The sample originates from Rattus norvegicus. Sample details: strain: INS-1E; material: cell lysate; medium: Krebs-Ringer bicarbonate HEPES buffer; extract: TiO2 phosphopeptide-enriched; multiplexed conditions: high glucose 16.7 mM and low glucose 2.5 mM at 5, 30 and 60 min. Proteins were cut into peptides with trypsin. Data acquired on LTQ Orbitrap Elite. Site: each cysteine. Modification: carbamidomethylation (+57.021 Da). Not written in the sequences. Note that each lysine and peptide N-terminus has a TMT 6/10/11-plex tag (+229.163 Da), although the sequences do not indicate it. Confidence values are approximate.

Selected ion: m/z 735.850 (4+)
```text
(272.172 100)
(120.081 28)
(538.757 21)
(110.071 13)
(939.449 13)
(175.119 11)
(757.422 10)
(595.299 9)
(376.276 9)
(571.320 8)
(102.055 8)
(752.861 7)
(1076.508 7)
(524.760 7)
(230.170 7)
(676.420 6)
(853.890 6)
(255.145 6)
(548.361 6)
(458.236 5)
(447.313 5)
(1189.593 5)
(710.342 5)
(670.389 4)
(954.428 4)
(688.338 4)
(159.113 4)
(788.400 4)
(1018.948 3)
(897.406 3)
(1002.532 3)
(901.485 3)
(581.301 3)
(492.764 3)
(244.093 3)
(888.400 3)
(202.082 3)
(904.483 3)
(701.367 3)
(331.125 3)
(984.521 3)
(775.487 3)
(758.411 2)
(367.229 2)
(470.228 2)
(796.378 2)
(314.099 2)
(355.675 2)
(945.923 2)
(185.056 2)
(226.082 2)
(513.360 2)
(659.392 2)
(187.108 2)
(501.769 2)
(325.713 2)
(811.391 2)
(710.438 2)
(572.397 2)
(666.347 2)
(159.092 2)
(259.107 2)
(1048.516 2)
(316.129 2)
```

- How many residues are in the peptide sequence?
  23 amino acid residues.

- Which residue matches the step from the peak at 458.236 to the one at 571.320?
  Gap 113.084: leucine or isoleucine (L/I), residue mass 113.084.

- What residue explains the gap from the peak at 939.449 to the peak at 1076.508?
  That is a gap of 137.059, so it matches histidine (H) (residue mass 137.059).

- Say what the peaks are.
  272.17: y2+, 120.08: F immonium, 538.76: b7++, 110.07: H immonium, 939.45: b6+, 175.12: y1+, 757.42: y7+, 595.30: b8++, 571.32: y5+, 102.06: E immonium, 752.86: b10++, 1076.51: b7+, 230.17: whole tag, 853.89: b12++, 255.15: y2-NH3+, 458.24: y4+, 1189.59: b8+, 710.34: b4+, 670.39: y6+, 954.43: b14++, 688.34: b9++, 159.11: SV-CO internal, 1018.95: b15++, 897.41: b13++, 244.09: NE internal, 888.40: b13-H2O++, 202.08: SN internal, 904.48: y8+, 331.13: NDT internal, 367.23: b1+, 470.23: b6++, 796.38: b11++, 355.68: b4++, 945.92: b14-NH3++, 226.08: NE-H2O internal, 187.11: SV internal, 811.39: b5+, 159.09: W immonium, 1048.52: a7+, 316.13: WE internal

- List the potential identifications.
  HNNDTQHIWESDSNEFSVIADPR
Reliability: secure, 99%